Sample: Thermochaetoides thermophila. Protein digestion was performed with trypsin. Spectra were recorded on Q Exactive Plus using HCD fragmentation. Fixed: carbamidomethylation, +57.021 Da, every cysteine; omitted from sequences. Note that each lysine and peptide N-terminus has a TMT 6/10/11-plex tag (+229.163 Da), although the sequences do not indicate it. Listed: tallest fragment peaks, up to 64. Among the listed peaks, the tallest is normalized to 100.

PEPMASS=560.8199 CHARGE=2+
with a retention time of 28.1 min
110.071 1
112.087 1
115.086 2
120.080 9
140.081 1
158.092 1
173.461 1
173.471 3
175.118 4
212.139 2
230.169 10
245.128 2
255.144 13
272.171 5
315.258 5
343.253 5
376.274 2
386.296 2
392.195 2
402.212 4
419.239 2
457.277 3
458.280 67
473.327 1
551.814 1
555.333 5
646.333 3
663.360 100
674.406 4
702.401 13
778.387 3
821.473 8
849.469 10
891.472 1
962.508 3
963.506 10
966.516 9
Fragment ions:
175.118	y1
272.171	y2
419.239	y3
663.360	y5
778.387	y6
343.253	b1
458.280	b2
555.333	b3
702.401	b4
849.469	b5
158.092	y1-NH3
255.144	y2-NH3
402.212	y3-NH3
646.333	y5-NH3
315.258	a1
674.406	a4
821.473	a5
551.814	precursor-H2O 2+
245.128	int(PF)
392.195	int(PFF)
112.087	imm(R-NH3)
120.080	imm(F)
230.169	tag ion
Proposed peptide: IDPFFPR (confidence 99%)
Chemical formula: C52[13C]4H82N11[15N]O12
Calculated monoisotopic mass: 1119.6280 Da
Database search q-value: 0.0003
Neutral mass: 1119.625 Da
Order taken from the database: none